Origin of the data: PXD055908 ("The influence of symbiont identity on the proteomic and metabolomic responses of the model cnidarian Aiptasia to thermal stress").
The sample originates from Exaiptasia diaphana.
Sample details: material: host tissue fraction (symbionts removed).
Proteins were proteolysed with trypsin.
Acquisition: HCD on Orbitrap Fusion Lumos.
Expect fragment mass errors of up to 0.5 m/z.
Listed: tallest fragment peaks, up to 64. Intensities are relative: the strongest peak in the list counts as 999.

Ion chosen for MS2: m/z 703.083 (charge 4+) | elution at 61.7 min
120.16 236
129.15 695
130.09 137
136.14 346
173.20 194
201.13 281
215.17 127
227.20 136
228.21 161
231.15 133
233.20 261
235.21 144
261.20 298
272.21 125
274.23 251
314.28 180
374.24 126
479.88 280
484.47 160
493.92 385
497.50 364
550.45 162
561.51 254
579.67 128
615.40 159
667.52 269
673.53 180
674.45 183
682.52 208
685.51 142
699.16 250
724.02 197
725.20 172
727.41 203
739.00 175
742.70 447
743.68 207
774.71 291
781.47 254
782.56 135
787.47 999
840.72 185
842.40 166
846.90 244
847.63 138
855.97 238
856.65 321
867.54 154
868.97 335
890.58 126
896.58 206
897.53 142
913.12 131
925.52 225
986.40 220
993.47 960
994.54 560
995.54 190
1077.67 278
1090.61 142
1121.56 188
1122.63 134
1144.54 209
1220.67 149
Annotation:
| m/z | ion |
|---|---|
| 274.23 | y2 |
| 781.47 | y6 |
| 896.58 | y7 |
| 993.47 | y8 |
| 497.50 | y8++ |
| 1121.56 | y9 |
| 561.51 | y9++ |
| 1220.67 | y10 |
| 724.02 | y12++ |
| 774.71 | y13++ |
| 855.97 | y14++ |
| 727.41 | y18+++ |
| 272.21 | b2 |
| 986.40 | b8 |
| 493.92 | b8++ |
| 550.45 | b9++ |
| 682.52 | b11++ |
| 739.00 | b12++ |
| 673.53 | b11-H2O++ |
| 667.52 | y5 or y11++ |
| 136.14 | imm. Y |
| 782.56 | y6 isotope |
| 897.53 | y7 isotope |
| 994.54 | y8 isotope |
Matches:
1. C(+39.99)KDDEMSHLYTLIVKPDNTYEVR (0.65)
2. something unlisted (0.35)